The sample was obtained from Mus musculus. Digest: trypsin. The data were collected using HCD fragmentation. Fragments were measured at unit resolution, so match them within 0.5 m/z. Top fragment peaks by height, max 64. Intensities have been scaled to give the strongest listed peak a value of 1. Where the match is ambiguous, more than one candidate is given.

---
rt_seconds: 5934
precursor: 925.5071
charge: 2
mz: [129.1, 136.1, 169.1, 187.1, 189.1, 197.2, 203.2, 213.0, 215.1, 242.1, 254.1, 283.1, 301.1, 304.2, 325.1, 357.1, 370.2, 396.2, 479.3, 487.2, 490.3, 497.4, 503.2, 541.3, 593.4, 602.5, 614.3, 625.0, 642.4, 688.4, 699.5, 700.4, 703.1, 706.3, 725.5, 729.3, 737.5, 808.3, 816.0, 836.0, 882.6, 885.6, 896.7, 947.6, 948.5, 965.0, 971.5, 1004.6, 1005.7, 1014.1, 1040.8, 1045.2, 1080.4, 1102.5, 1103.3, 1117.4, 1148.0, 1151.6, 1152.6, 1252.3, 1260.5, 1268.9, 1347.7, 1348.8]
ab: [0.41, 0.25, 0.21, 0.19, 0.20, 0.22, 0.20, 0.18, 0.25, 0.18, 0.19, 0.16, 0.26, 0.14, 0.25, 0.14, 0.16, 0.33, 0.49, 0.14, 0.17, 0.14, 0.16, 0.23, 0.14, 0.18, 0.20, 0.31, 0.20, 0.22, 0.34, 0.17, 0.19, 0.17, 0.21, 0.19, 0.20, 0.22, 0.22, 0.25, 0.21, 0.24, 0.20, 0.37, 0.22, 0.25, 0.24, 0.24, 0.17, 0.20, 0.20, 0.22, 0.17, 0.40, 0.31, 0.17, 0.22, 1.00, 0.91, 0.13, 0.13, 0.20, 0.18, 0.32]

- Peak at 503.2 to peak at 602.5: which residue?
  The gap is 99.3, which matches valine (V), residue mass 99.1.

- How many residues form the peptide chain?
  The peptide is 19 residues long.

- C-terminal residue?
  Residue: alanine (A).

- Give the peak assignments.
  203.2 is y2 +LA; 304.2 is y3 +T; 503.2 is y6 +GAA; 602.5 is y7 +V; 699.5 is y8 +P; 242.1 is b2 +KL; 357.1 is b3 +D; 541.3 is b5 +AL; 642.4 is b6 +T; 947.6 is b9 +TGF; 1004.6 is b10 +G; 1151.6 is b11 +F; 625.0 is b12^2 +P; 1347.7 is b13 +V; 725.5 is b7-H2O; 700.4 is y8 13C; 948.5 is b9 13C; 1005.7 is b10 13C; 1152.6 is b11 13C

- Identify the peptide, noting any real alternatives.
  {"KLDALTTGFGFPVGAATLA": "99%"}

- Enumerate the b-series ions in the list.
  b2, b3, b5, b6, b9, b10, b11, b12 and b13.

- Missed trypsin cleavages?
  1 in total, after K1.

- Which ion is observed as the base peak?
  The peak at m/z 1151.6 is the ion b11, which here means the first 11 residues (KLDALTTGFGF), charge 1+.